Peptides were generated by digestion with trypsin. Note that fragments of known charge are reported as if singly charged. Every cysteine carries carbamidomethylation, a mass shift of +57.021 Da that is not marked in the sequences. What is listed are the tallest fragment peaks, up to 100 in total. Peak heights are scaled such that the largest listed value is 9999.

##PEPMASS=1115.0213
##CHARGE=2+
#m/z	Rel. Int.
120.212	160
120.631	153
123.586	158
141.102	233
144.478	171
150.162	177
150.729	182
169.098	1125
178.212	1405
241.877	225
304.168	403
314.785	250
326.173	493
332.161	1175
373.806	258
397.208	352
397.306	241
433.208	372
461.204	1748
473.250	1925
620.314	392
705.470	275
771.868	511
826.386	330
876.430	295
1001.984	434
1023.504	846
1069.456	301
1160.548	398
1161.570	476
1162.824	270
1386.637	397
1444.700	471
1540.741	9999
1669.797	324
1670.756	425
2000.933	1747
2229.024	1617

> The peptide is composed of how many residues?
Length: 19 residues.

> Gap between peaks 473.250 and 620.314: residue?
Subtraction gives 147.064, which matches the residue mass of phenylalanine (F) (147.068).

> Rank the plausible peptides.
- [Acetyl]-SVPAYEPGPEHFQQFPSNR - firm, 99%

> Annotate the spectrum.
141.102 [int PA-CO], 169.098 [int PA], 326.173 [b3], 332.161 [int PAY], 397.208 [b4], 461.204 [int PAYE], 473.250 [y4], 620.314 [y5], 826.386 [y14-H2O++], 876.430 [y7], 1023.504 [y8], 1160.548 [y9], 1386.637 [y11], 1540.741 [y13], 1669.797 [y14], 2000.933 [y17]

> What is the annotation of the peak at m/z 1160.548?
m/z 1160.548 is labelled y9, which refers to the last 9 residues (HFQQFPSNR), charge 1+.

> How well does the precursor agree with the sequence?
Theory gives m/z 1115.0216; the error is then -0.3 ppm.